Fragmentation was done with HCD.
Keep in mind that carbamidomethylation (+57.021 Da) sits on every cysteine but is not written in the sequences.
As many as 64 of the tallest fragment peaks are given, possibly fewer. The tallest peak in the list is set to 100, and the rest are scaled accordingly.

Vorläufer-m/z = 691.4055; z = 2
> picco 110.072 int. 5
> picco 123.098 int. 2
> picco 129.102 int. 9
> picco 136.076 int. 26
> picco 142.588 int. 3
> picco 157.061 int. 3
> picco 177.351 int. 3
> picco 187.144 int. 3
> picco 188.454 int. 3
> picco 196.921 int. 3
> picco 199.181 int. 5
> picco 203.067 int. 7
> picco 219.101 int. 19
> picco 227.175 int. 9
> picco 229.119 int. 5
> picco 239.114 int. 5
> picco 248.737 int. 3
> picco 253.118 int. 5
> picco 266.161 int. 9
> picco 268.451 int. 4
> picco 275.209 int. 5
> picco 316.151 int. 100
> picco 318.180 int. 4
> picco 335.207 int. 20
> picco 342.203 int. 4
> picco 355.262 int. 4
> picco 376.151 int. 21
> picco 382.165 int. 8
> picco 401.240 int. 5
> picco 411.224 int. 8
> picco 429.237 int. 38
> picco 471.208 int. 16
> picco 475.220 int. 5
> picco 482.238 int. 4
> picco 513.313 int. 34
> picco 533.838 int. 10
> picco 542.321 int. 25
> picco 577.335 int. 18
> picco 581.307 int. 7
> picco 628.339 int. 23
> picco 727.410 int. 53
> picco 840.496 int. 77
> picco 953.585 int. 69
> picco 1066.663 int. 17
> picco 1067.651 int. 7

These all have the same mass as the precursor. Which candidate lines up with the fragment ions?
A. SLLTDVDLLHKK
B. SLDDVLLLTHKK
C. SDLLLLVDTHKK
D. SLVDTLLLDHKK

Answer: C
Matched b and y ions stand at 1 for A, 5 for B, 12 for C and 1 for D.

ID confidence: 99%
Annotated peaks:
110.072	imm. H
129.102	y1-18
199.181	int. LL-28
203.067	b2
227.175	int. LL
229.119	int. DL
239.114	int. TH
266.161	int. HK
275.209	y2
316.151	b3
342.203	int. DLL
401.240	a4
411.224	b4-18
429.237	b4
482.238	int. DTHK
513.313	y4
533.838	y9^2
542.321	b5
628.339	y5
727.410	y6
840.496	y7
953.585	y8
1066.663	y9